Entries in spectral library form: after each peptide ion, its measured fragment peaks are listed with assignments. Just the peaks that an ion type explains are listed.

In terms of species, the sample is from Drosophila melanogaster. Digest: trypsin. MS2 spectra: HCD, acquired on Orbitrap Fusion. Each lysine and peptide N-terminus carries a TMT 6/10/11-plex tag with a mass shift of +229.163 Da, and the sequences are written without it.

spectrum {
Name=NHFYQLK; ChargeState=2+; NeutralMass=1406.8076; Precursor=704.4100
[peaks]
230.170 / 10000 "tag ion"
257.139 / 773 "internal-HF-CO"
285.134 / 1062 "internal-HF"
292.128 / 286 "internal-YQ"
316.217 / 1795 "a1"
344.212 / 7239 "b1"
376.275 / 6111 "y1"
439.197 / 323 "internal-FYQ"
448.197 / 279 "internal-HFY"
453.276 / 4519 "a2"
481.271 / 7140 "b2"
489.359 / 4412 "y2"
532.807 / 601 "y6++"
576.255 / 452 "internal-HFYQ"
599.407 / 394 "y3-H2O"
600.345 / 2449 "a3"
600.389 / 1048 "y3-NH3"
611.312 / 499 "b3-NH3"
617.417 / 4008 "y3"
628.339 / 5527 "b3"
695.404 / 663 "p-H2O++"
695.897 / 2708 "p-NH3++"
763.408 / 1073 "a4"
774.375 / 377 "b4-NH3"
780.480 / 7362 "y4"
791.402 / 3259 "b4"
891.466 / 971 "a5"
902.433 / 514 "b5-NH3"
919.461 / 4136 "b5"
927.548 / 5000 "y5"
1004.550 / 592 "a6"
1032.545 / 1713 "b6"
1064.607 / 2226 "y6"
}
Assignment confidence: confident